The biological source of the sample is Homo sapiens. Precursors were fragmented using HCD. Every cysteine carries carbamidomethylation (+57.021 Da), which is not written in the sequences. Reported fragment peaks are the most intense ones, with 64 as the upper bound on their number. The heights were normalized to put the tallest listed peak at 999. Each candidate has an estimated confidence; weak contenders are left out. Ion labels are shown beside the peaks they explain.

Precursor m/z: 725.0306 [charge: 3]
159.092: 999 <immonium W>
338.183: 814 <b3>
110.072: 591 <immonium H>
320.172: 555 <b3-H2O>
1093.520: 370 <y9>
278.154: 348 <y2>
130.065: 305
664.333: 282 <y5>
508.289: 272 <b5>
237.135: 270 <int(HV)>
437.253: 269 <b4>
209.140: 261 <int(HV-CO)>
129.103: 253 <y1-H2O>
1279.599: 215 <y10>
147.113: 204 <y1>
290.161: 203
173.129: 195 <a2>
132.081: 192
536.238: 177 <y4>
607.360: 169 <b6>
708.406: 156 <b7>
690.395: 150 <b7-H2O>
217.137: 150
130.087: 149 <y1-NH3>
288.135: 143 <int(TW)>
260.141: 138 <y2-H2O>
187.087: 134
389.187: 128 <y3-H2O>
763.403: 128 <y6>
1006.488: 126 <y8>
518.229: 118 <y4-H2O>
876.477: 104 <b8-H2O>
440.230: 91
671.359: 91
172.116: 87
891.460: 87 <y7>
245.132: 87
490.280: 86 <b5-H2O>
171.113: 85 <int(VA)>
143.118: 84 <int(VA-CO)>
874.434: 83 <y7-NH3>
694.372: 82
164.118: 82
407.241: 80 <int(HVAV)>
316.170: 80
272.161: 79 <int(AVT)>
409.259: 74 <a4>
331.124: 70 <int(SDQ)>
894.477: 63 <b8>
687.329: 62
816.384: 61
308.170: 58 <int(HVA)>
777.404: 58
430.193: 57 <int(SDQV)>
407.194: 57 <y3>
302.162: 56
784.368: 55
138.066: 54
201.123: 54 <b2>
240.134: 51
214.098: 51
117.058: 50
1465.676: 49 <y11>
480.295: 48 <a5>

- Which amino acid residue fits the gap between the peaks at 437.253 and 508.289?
  Gap of 71.036 observed, consistent with residue mass 71.037 for alanine (A).

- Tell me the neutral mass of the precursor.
  Evaluating 3 × (m/z − 1.00728) gives 2172.070 Da.

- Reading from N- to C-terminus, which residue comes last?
  Lysine, i.e. K.

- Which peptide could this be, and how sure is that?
  SLHVAVTWWSDQVKEEMK
Match probability: 99%

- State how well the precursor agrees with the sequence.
  The m/z should be 725.0297 in theory, so the error is +1.2 ppm.

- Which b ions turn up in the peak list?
  b2, b3, b4, b5, b6, b7 and b8.